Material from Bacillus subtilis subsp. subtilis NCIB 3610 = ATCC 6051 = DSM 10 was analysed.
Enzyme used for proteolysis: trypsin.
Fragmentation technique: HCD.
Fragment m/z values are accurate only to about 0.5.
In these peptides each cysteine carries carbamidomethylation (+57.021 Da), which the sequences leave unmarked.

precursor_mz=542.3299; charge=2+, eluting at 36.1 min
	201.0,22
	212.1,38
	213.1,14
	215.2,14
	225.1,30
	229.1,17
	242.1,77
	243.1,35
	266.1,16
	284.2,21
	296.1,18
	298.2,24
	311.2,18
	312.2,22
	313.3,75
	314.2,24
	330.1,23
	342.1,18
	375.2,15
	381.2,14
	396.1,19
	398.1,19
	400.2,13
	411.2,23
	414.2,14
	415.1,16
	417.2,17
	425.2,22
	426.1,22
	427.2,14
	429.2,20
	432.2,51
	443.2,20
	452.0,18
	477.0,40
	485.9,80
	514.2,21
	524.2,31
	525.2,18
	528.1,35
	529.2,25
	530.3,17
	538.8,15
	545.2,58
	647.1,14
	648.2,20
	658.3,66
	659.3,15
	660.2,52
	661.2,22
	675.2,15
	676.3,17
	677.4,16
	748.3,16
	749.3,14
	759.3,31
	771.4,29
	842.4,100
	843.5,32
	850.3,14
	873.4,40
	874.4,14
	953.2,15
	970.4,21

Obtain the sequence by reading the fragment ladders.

The 2+ precursor ion, m/z 542.3299, has neutral mass 1082.645 Da.

In the y series, reading runs from the C-terminus and begins at water plus a proton (19.018):
y ion 375.2: +356.2 = a stretch that the mass alone does not identify
y ion 432.2: +57.0 = G
y ion 545.2: +113.0 = L/I
y ion 658.3: +113.1 = L/I
y ion 771.4: +113.1 = L/I
y ion 842.4: +71.0 = A
y ion 970.4: +128.0 = K/Q
From the final y ion to the full peptide (MH+): 113.3 = L/I

b series (read from the N-terminus; start 1.007, a proton):
b2 242.1: +241.1 = tentatively K/Q + L/I, order unknown
b3 313.3: +71.2 = A
b4 426.1: +112.8 = L/I

What the steps support is L(K/Q)ALLLG(356.2 Da); they leave the rest open. Leu and Ile weigh the same, so both are written L.

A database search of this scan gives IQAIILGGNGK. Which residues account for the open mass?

- GNGK: calculated 356.181, observed 356.2
Its calculated mass is 1082.645 Da, and the precursor gives 1082.645.

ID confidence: confident, 99%
Assignments: 225.1 = b2-NH3, 242.1 = b2, 296.1 = b3-NH3, 313.3 = b3, 375.2 = y4, 415.1 = y5-NH3, 426.1 = b4, 432.2 = y5, 485.9 = y10^2, 545.2 = y6, 658.3 = y7, 659.3 = y7 13C, 748.3 = b8-H2O, 771.4 = y8, 842.4 = y9, 843.5 = y9 13C, 970.4 = y10